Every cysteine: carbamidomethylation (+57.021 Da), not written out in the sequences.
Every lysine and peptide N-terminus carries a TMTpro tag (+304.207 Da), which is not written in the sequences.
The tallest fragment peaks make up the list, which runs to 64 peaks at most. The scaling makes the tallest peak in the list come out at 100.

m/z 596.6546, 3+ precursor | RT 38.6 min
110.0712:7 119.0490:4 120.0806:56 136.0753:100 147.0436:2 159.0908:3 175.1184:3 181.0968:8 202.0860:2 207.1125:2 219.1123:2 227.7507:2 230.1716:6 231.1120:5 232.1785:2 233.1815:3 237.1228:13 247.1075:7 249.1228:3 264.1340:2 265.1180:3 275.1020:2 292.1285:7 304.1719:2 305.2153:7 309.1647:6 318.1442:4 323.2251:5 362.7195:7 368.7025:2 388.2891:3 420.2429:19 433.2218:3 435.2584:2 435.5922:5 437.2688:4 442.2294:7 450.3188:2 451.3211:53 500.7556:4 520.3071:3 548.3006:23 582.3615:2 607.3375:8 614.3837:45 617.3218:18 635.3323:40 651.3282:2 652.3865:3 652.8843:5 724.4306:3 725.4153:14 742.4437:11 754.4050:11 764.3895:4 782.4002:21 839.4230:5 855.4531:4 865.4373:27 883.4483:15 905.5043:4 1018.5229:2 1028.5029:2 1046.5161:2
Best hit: DQSFTYQYK
ID confidence: confident, 99%
Mods: only the fixed ones | Theoretical neutral mass: 1786.9387 Da | Matched intensity: 82% | Bond coverage: 8 of 8 | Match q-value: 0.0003 | Protein match: Elongator complex protein 6 (ELP6, Q0PNE2) | Position in protein: 240-248 | Taxon: Homo sapiens | Neutral mass: 1786.942 Da | Order not shown by the fragments: none
What each peak is:
110.0712 7 unassigned
119.0490 4 unassigned
120.0806 56 Imm-F
136.0753 100 Imm-Y
147.0436 2 unassigned
159.0908 3 unassigned
175.1184 3 unassigned
181.0968 8 unassigned
202.0860 2 unassigned
207.1125 2 unassigned
219.1123 2 unassigned
227.7507 2 unassigned
230.1716 6 unassigned
231.1120 5 int FT-H2O
232.1785 2 unassigned
233.1815 3 unassigned
237.1228 13 int TY-CO
247.1075 7 int TY-H2O
249.1228 3 int FT
264.1340 2 int YQ-CO
265.1180 3 int TY
275.1020 2 unassigned
292.1285 7 int YQ
304.1719 2 unassigned
305.2153 7 tag ion
309.1647 6 unassigned
318.1442 4 unassigned
323.2251 5 unassigned
362.7195 7 unassigned
368.7025 2 unassigned
388.2891 3 unassigned
420.2429 19 b_1
433.2218 3 unassigned
435.2584 2 unassigned
435.5922 5 unassigned
437.2688 4 unassigned
442.2294 7 unassigned
450.3188 2 unassigned
451.3211 53 y_1
500.7556 4 unassigned
520.3071 3 a_2
548.3006 23 b_2
582.3615 2 unassigned
607.3375 8 a_3
614.3837 45 y_2
617.3218 18 b_3-H2O
635.3323 40 b_3
651.3282 2 unassigned
652.3865 3 unassigned
652.8843 5 unassigned
724.4306 3 y_3-H2O
725.4153 14 y_3-NH3
742.4437 11 y_3
754.4050 11 a_4
764.3895 4 b_4-H2O
782.4002 21 b_4
839.4230 5 unassigned
855.4531 4 a_5
865.4373 27 b_5-H2O
883.4483 15 b_5
905.5043 4 y_4
1018.5229 2 a_6
1028.5029 2 b_6-H2O
1046.5161 2 b_6

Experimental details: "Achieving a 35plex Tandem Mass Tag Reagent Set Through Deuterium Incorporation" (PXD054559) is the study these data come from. Organism(s): Homo sapiens. Proteins were subjected to digestion with trypsin. Note that fragmentation was by HCD.